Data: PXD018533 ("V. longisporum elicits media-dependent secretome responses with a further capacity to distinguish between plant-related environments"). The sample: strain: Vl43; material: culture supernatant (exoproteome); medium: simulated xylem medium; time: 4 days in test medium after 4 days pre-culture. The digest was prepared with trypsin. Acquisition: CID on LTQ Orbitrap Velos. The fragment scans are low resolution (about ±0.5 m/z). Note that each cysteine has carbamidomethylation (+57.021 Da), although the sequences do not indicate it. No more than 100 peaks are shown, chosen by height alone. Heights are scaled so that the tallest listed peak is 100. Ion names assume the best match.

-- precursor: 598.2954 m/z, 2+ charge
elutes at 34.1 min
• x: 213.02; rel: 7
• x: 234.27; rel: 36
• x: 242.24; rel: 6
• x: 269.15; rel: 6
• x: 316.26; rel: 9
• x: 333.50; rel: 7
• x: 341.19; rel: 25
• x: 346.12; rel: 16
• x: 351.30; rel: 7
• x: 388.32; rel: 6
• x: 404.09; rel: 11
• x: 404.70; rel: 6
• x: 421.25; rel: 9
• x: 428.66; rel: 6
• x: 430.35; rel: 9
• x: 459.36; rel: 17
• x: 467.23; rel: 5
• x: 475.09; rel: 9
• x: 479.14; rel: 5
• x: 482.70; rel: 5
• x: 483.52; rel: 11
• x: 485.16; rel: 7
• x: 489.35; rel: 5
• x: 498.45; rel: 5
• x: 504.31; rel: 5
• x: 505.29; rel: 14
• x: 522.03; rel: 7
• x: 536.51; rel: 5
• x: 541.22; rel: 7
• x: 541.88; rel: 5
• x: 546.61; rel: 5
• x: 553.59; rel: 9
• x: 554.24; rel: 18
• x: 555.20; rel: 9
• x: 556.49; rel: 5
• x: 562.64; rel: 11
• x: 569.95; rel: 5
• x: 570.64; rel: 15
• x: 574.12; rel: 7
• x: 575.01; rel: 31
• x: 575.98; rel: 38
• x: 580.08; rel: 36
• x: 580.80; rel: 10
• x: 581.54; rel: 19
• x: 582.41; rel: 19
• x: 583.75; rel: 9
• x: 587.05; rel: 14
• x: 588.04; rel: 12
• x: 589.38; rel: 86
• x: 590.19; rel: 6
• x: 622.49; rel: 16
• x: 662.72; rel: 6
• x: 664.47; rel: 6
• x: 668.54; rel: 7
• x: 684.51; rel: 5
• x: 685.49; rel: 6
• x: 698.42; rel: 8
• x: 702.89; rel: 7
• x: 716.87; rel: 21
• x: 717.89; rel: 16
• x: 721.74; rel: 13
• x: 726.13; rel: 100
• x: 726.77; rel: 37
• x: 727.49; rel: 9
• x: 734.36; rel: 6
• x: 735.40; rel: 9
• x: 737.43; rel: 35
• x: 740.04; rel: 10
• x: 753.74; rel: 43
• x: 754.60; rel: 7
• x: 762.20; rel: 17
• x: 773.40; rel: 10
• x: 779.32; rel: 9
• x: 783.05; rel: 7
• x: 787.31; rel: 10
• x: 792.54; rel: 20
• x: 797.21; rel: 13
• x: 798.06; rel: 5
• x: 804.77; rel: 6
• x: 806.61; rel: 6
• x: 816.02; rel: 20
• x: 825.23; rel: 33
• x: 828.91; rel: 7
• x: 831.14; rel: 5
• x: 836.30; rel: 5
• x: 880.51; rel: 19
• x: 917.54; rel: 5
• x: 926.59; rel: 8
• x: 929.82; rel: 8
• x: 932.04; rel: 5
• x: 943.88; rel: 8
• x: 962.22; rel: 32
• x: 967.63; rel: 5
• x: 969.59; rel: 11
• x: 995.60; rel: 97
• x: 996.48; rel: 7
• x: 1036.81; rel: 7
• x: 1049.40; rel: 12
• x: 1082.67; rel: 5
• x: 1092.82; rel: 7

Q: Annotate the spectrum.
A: 995.60 [y9]; 589.38 [precursor-H2O 2+]; 234.27 [y2]; 737.43 [y7]; 792.54 [b7]; 880.51 [y8]; 459.36 [b4]; 622.49 [y6]; 316.26 [b3]; 996.48 [y9 iso1]; 541.88 [y10 2+]; 1082.67 [y10]

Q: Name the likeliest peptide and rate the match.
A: LSDE[Methyl]DFAAVSK
Assignment confidence: fairly high, 90%

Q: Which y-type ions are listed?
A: y2, y6, y7, y8, y9 and y10.

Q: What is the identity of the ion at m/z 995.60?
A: Ion: y9. m/z: 995.60. Corresponds to the last 9 residues (DEDFAAVSK), charge 1+.

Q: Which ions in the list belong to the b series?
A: b3, b4 and b7.

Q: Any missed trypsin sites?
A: None.